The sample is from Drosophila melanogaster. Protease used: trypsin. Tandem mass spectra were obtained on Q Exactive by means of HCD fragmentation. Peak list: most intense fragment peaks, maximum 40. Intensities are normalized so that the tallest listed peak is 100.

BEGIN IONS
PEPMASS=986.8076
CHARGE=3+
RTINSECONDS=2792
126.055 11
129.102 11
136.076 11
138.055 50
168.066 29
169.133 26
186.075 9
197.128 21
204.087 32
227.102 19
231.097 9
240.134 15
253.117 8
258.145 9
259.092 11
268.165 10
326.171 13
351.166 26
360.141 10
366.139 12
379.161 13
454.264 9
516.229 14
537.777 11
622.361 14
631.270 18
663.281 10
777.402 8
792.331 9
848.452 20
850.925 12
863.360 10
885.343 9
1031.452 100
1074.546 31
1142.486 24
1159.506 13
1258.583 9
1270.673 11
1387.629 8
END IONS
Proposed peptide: PVEKPAPEPEPVATEEVQPAAEEEEEK (99%)
Elemental formula: C128H200N30O50 | Theoretical neutral mass: 2957.4030 Da | Error: -0.7 ppm | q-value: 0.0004 | Observed mass: 2957.401 Da | Residues whose order the peaks leave open: P1-V2, P5-A6, P7-E8, P9-E10, P11-V12, A13-E15, P19-A20, E23-K27
Peak labels:
y9	1031.452
b10	1074.546
a2	169.133
y10-NH3	1142.486
b2	197.128
b8	848.452
PE internal	227.102
PAA internal	240.134
b6	622.361
y9++	516.229
b3	326.171
y10	1159.506
b16++	850.925
b10++	537.777
y1-H2O	129.102
EE internal	259.092
b12	1270.673
TEE internal	360.141
y7	863.360
y5	663.281
PVA internal	268.165
b4	454.264
TE internal	231.097
y2-H2O	258.145
y6	792.331
y11	1258.583
b15-H2O++	777.402
y12	1387.629